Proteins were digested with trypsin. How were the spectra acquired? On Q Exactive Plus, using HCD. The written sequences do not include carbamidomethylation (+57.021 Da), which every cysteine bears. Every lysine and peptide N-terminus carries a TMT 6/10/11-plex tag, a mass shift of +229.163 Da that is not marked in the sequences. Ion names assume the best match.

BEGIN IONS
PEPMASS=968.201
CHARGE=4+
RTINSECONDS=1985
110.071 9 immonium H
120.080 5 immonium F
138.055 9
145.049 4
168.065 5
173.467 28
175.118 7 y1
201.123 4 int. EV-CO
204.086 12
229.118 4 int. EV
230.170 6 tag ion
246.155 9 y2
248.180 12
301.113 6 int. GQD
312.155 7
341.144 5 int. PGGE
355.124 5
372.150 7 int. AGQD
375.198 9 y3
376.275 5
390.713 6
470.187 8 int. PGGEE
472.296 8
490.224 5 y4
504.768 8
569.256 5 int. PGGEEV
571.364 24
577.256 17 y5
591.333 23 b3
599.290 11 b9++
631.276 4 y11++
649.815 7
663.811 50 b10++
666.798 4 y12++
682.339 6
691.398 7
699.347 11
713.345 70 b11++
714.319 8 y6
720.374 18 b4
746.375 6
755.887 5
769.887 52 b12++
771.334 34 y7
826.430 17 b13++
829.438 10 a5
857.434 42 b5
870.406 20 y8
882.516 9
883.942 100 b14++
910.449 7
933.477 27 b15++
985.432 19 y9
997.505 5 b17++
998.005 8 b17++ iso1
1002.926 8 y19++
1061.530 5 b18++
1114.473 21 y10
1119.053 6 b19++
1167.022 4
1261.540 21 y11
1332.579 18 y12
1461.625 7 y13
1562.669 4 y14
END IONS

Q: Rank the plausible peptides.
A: FVDEHPGGEEVLLDVAGQDATEAFEDVGHSDEAR (very strong, 99%)

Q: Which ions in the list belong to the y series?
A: y1, y2, y3, y4, y5, y6, y7, y8, y9, y10, y11, y12, y13, y14 and y19.

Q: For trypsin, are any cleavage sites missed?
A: No missed sites.

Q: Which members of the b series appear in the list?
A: b3, b4, b5, b9, b10, b11, b12, b13, b14, b15, b17, b18 and b19.